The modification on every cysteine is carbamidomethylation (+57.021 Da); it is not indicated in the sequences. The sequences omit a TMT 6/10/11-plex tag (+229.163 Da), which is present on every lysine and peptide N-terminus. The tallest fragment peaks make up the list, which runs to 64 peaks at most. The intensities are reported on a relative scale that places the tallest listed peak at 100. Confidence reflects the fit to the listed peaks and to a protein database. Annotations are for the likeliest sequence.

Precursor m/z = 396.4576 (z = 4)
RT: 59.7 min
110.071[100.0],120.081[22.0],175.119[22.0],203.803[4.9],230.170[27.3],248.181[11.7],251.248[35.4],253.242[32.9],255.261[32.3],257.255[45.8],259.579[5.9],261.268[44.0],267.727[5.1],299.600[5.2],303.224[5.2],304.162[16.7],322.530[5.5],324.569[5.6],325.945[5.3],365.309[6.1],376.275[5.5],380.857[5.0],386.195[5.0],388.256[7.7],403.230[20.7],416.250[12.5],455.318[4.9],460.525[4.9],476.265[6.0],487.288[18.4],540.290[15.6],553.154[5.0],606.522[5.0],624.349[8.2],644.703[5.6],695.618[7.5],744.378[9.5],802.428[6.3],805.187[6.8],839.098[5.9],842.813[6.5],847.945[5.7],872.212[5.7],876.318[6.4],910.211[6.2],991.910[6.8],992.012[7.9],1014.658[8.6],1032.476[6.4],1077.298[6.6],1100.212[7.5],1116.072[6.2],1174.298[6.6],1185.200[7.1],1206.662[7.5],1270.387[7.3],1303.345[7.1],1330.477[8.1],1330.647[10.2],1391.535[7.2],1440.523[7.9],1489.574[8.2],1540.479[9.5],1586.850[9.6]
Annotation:
mz,ion
175.12,y1 +R
304.16,y2 +E
403.23,y3 +V
540.29,y4 +H
744.38,y6 +GF
416.25,b1 +W
487.29,b2 +A
624.35,b3 +H
388.26,a1
110.07,Imm-H
120.08,Imm-F
230.17,intact tag
Peptide matches:
- WAHQSGFHVER [very strong]
Chemical formula: C69[13C]4H104N21[15N]O18
Monoisotopic mass: 1581.8003 Da
Error: +0.6 ppm
Intensity explained: 36%
Bonds covered: 8 of 10
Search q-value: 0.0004
Protein: Isoleucine--tRNA ligase, cytoplasmic (MGAL_10B019699, A0A8B6DZ60)
Organism: Mytilus galloprovincialis
Precursor neutral mass: 1581.801 Da
Stretches of unproven order: Q4-S5, G6-F7

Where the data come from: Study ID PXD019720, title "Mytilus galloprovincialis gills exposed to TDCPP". In terms of species, the sample is from Mytilus galloprovincialis. Sample details: run type: fraction series; material: gills; mixed conditions: control, solvent control (acetone) and TDCPP 10 µg/L at 7 and 28 days; extract: high pH reversed-phase peptide fraction; fraction: fraction 8. The sample was digested using trypsin. Instrument | LTQ Orbitrap Elite.